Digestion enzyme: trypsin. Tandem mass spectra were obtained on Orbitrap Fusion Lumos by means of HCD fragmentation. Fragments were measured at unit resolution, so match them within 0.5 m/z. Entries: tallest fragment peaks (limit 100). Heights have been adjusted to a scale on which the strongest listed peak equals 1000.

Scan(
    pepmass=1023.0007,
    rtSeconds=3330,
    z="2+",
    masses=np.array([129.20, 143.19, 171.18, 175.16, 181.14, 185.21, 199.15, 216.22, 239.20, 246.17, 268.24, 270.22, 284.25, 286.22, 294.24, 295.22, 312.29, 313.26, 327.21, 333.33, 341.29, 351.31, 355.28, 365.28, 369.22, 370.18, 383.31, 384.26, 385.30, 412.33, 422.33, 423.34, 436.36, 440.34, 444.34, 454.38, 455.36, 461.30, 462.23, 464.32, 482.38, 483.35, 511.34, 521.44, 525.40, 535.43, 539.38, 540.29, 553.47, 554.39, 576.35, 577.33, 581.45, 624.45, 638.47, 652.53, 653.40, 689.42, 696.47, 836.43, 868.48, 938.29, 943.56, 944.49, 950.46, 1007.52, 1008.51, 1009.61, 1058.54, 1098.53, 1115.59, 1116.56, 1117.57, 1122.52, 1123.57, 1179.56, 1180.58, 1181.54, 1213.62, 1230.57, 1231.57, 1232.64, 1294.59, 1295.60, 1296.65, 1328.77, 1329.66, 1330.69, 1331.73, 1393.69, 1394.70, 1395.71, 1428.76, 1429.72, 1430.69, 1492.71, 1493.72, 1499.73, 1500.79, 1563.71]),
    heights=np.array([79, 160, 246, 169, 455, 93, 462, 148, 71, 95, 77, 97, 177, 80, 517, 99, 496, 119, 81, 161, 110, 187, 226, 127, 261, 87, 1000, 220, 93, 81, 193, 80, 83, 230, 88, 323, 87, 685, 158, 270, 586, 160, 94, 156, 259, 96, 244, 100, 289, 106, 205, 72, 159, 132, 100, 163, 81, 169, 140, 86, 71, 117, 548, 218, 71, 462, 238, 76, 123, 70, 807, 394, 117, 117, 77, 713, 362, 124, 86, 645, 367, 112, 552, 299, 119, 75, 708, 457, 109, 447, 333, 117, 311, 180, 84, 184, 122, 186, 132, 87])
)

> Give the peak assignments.
| m/z | ion |
|---|---|
| 143.19 | a2 |
| 171.18 | b2 |
| 175.16 | y1 |
| 246.17 | y2 |
| 268.24 | b3 |
| 333.33 | y3 |
| 341.29 | a4 |
| 351.31 | b4-H2O |
| 369.22 | b4 |
| 370.18 | b4 isotope |
| 454.38 | a5 |
| 461.30 | y4 |
| 462.23 | y4 isotope |
| 464.32 | b5-H2O |
| 482.38 | b5 |
| 483.35 | b5 isotope |
| 525.40 | a6 |
| 535.43 | b6-H2O |
| 553.47 | b6 |
| 554.39 | b6 isotope |
| 576.35 | y5 |
| 577.33 | y5 isotope |
| 624.45 | a7 |
| 652.53 | b7 |
| 653.40 | b7 isotope |
| 689.42 | y6 |
| 836.43 | y7 |
| 938.29 | y18²⁺ |
| 950.46 | y8 |
| 1007.52 | y9 |
| 1008.51 | y9 isotope |
| 1122.52 | y10 |
| 1123.57 | y10 isotope |
| 1179.56 | y11 |
| 1180.58 | y11 isotope |
| 1294.59 | y12 |
| 1295.60 | y12 isotope |
| 1328.77 | a14 |
| 1393.69 | y13 |
| 1394.70 | y13 isotope |
| 1492.71 | y14 |
| 1493.72 | y14 isotope |
| 1563.71 | y15 |

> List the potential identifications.
GIPTLAVVDGDGNM[Oxidation]LDQSAR - 99%

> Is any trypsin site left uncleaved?
Zero missed sites.

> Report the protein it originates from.
Thioredoxin domain-containing protein (A0A913Y699), residues 105 to 124.

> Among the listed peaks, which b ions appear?
b2, b3, b4, b5, b6 and b7.

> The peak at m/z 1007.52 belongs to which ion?
At m/z 1007.52: y9, corresponding to the last 9 residues (GNMLDQSAR), charge 1+.